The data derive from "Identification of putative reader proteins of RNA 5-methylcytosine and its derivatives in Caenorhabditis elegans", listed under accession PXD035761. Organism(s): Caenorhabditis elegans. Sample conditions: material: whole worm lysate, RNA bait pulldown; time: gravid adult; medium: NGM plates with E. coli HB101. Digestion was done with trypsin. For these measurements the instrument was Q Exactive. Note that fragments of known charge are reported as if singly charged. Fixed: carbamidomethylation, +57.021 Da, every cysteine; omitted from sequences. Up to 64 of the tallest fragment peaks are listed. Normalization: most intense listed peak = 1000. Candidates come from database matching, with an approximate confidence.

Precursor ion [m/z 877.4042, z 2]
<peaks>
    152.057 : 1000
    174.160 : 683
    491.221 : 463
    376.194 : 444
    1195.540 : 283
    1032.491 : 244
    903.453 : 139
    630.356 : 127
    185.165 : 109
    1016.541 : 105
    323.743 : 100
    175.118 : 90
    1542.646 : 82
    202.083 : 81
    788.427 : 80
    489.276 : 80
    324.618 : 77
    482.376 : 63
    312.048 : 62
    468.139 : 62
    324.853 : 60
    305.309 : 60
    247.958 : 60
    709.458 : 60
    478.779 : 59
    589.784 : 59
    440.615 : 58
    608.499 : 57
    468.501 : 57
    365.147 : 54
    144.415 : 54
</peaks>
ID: NSYGDNSIDAIIN[Deamidated]GGSR, probability 99%
Elemental formula: C71H112N22O30; Error: +1.4 ppm; Explained intensity: 29%; Cleavages seen: 8 of 16; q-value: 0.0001; Source protein: Rootletin-like coiled-coil domain-containing protein (lfi-1, A0A5E4LWV7); Location: 2256-2272
Interpreted peaks:
y(5)	491.22
y(4)	376.19
y(9)	903.45
y(10)	1016.54
y(1)	175.12
b(2)	202.08
y(8)	788.43
b(3)	365.15